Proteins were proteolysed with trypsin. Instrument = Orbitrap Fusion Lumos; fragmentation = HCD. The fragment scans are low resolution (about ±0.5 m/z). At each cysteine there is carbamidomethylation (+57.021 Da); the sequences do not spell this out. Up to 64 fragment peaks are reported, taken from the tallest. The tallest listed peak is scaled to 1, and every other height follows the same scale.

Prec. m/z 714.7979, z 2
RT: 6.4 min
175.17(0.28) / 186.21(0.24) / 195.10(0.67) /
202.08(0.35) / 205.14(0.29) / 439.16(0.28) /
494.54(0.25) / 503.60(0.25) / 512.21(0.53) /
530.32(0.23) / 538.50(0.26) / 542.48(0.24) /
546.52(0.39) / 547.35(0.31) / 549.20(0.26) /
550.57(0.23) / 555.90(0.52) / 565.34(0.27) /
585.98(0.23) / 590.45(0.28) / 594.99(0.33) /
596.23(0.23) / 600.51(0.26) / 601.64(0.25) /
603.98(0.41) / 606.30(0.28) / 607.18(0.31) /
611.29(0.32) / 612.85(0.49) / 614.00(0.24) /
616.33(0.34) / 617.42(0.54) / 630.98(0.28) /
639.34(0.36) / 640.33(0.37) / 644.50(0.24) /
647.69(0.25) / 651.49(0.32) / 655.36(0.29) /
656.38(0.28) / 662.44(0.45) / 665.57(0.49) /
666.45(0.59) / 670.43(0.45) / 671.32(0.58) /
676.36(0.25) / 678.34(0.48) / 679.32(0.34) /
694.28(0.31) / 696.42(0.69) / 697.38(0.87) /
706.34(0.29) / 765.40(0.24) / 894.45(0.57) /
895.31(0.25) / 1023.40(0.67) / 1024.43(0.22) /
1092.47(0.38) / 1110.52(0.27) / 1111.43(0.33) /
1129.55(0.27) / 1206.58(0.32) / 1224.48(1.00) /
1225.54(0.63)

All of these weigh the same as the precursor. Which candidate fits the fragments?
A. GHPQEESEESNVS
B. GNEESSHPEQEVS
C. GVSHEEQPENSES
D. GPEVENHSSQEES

A, sequence GHPQEESEESNVS. Matching the b and y ions to the spectrum gives 13 for A, 5 for B, 3 for C and 3 for D.

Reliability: 0.99
Fragment annotation: [(205.14, "y2 +VS"), (195.10, "b2 +GH"), (549.20, "b5 +PQE"), (678.34, "b6 +E"), (765.40, "b7 +S"), (894.45, "b8 +E"), (1023.40, "b9 +E"), (512.21, "b9 2+"), (1110.52, "b10 +S"), (555.90, "b10 2+"), (1224.48, "b11 +N"), (612.85, "b11 2+"), (662.44, "b12 2+ +V"), (1092.47, "b10-H2O"), (895.31, "b8 isotope"), (1024.43, "b9 isotope"), (1225.54, "b11 isotope")]